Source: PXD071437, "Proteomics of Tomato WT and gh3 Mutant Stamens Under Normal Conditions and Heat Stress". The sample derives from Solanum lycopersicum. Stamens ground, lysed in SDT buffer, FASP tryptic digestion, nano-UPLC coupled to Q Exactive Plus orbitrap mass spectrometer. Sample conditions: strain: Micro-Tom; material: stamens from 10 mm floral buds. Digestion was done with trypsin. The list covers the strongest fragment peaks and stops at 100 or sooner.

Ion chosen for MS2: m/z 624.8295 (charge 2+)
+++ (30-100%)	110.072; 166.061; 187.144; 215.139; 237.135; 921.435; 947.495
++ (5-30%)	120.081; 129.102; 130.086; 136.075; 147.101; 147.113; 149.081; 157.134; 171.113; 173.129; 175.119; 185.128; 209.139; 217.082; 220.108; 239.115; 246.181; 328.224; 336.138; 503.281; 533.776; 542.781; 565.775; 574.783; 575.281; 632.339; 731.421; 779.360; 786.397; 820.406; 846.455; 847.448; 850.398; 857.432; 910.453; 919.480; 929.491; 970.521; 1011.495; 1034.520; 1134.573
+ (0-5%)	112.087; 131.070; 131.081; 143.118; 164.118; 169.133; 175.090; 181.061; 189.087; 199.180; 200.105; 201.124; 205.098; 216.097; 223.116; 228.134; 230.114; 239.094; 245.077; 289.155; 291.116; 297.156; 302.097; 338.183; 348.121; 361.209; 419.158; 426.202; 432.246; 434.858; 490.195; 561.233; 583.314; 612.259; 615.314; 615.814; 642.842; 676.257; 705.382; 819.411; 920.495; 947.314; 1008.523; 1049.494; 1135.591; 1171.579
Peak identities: 187.144 a2 | 215.139 b2 | 921.435 y9 | 857.432 y9-CH4SO | 850.398 y8 | 246.181 y2 | 147.113 y1 | 1034.520 y10 | 129.102 y1-H2O | 970.521 y10-CH4SO | 786.397 y8-CH4SO | 130.086 y1-NH3 | 328.224 b3 | 779.360 y7 | 503.281 y5 | 361.209 y3 | 432.246 y4 | 348.121 internal-AM(+15.99)E | 419.158 internal-AAM(+15.99)E
Peptide: TLIAAM(+15.99)EAADVK [0.99]
Precursor error: +1.0 ppm; Matched intensity: 38%; Bonds covered: 9 of 11; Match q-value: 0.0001; Order not fixed by the main ion series: T1-L2, M6-E7